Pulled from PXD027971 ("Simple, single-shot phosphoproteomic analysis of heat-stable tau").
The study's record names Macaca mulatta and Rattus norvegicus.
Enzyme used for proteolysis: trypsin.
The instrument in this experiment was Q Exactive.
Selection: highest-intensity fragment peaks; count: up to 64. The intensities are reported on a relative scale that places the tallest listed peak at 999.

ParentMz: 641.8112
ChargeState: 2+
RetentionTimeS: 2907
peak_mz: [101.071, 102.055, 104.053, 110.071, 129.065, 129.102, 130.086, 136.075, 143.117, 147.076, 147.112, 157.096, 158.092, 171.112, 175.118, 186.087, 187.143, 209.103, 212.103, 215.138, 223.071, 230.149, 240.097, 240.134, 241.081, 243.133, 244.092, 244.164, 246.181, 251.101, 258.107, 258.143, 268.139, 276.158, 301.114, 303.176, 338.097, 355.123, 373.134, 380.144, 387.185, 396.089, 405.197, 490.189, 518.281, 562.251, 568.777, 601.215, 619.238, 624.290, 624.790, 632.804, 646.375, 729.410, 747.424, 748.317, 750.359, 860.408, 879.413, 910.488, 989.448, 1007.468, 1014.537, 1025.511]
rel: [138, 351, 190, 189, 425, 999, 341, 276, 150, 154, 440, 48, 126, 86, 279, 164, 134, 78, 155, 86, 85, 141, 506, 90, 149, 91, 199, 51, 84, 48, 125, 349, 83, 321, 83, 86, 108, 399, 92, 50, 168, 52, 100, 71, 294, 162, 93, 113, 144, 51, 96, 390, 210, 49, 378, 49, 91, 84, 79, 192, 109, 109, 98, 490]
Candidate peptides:
1. EQDYTKLEEK, probability 0.99
PTMs: none
Molecular formula: C55H87N13O22
Theoretical neutral mass: 1281.6089 Da
Cleavages seen: 8 of 9
Measured neutral mass: 1281.608 Da
Residues whose order the peaks leave open: E1-Q2
Assigned peaks: Imm-Q (101.071); a1 (102.055); y1-18 (129.102); y1-17 (130.086); Imm-Y (136.075); y1 (147.112); LE-28 internal (215.138); TK internal (230.149); b2-18 (240.097); b2-17 (241.081); LE internal (243.133); QD internal (244.092); b2 (258.107); y2-18 (258.143); y2 (276.158); b3-18 (355.123); b3 (373.134); DYT internal (380.144); y3-18 (387.185); y3 (405.197); y4 (518.281); y9-17(2+) (568.777); b5-18 (619.238); precursor-18(2+) (632.804); y5 (646.375); y6-18 (729.410); y6 (747.424); b6-17 (748.317); b7-18 (860.408); y7 (910.488); b8-18 (989.448); b8 (1007.468); y8 (1025.511)